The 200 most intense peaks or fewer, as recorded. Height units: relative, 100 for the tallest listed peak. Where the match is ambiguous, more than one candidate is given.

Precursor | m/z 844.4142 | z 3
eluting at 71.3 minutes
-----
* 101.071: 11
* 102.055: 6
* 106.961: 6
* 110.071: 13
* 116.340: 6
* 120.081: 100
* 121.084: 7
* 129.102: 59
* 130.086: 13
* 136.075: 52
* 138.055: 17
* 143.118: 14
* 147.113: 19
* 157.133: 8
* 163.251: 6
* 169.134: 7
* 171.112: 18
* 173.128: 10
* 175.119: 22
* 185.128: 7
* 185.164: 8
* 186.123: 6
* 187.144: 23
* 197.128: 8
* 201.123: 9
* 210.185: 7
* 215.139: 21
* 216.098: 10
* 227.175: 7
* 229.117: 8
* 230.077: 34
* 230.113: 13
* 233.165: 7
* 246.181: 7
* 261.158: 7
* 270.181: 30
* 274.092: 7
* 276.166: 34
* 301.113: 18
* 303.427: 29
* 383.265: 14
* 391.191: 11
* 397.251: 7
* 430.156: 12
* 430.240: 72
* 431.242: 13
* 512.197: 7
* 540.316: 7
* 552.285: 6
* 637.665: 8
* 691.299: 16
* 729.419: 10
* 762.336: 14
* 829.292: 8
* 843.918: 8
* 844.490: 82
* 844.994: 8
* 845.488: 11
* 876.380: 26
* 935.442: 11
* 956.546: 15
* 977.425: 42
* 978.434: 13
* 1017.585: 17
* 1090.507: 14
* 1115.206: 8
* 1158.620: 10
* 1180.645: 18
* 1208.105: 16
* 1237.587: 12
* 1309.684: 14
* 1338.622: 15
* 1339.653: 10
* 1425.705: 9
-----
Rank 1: DNAEVFYLAGLTFLTNANADDTR
Assignment confidence: probable, 90%
Competing matches: none close
Modifications: none
Formula: C111H167N29O39
Theoretical neutral mass: 2530.1976 Da
Share of listed intensity explained: 36%
Cleavages seen: 13 of 22
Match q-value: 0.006
Precursor neutral mass: 2530.221 Da
Stretches of unproven order: D1-N2, V5-L11, N18-D20
Marked peaks: 120.08 = imm. F, 136.08 = imm. Y, 977.43 = y9, 276.17 = y2, 230.08 = b2, 876.38 = y8, 175.12 = y1, 301.11 = b3, 691.30 = y6, 1338.62 = y12, 762.34 = y7, 1090.51 = y10, 978.43 = y9 M+1, 1237.59 = y11, 430.16 = b4, 391.19 = y3, 121.08 = imm. F M+1, 512.20 = b5-NH3, 102.06 = imm. E

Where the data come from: Digest: trypsin. Tandem mass spectra were obtained on Q Exactive HF-X.